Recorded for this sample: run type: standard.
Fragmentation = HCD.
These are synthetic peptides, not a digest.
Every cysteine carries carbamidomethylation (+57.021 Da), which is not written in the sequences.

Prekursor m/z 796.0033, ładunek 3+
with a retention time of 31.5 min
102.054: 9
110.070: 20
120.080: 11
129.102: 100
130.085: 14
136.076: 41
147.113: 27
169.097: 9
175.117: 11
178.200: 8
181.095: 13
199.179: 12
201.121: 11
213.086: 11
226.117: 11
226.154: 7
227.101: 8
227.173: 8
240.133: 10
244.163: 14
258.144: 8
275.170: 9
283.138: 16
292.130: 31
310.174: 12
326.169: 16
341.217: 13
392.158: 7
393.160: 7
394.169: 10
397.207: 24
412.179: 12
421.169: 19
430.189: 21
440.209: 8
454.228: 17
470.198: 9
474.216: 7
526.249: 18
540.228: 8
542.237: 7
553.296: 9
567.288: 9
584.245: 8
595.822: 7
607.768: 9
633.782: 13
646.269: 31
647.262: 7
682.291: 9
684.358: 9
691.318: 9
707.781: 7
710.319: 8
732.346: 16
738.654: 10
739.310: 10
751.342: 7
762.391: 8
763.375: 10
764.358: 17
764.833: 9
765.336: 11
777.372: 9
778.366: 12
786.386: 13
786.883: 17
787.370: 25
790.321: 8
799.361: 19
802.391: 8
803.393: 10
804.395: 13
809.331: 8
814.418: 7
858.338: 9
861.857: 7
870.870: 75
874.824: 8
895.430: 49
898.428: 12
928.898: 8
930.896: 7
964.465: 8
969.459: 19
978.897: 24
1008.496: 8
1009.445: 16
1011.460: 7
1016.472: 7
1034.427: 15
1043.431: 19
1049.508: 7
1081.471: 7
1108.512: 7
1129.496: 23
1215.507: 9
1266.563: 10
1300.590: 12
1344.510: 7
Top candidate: GDKETDPDFDHCAVCIESYK
Assignment confidence: 99%
Modified residues: only the fixed ones
Elemental formula: C100H148N26O38S2
Theoretical neutral mass: 2384.9889 Da
Precursor error: -0.4 ppm
Backbone bonds with an ion: 14 of 19
Neutral mass: 2384.988 Da
Order not shown by the fragments: G1-D2, T5-D6, P7-D8, F9-D10, C15-I16
What each peak is:
* 102.054 = Imm-E
* 110.070 = Imm-H
* 120.080 = Imm-F
* 129.102 = y(1)-H2O
* 130.085 = y(1)-NH3
* 136.076 = Imm-Y
* 147.113 = y(1)
* 283.138 = b(3)-H2O
* 310.174 = y(2)
* 397.207 = y(3)
* 412.179 = b(4)-H2O
* 421.169 = b(8)-NH3^2+
* 430.189 = b(4)
* 474.216 = internal-DKET
* 526.249 = y(4)
* 633.782 = y(10)^2+
* 646.269 = b(6)
* 682.291 = y(11)-H2O^2+
* 738.654 = y(18)^3+
* 764.833 = y(12)^2+
* 765.336 = y(12)^2+ 13C
* 790.321 = prec-NH3^3+
* 799.361 = y(6)
* 858.338 = b(8)
* 861.857 = y(14)-H2O^2+
* 870.870 = y(14)^2+
* 898.428 = y(7)
* 930.896 = b(16)^2+
* 969.459 = y(8)
* 978.897 = y(16)^2+
* 1034.427 = y(17)-H2O^2+
* 1043.431 = y(17)^2+
* 1129.496 = y(9)
* 1266.563 = y(10)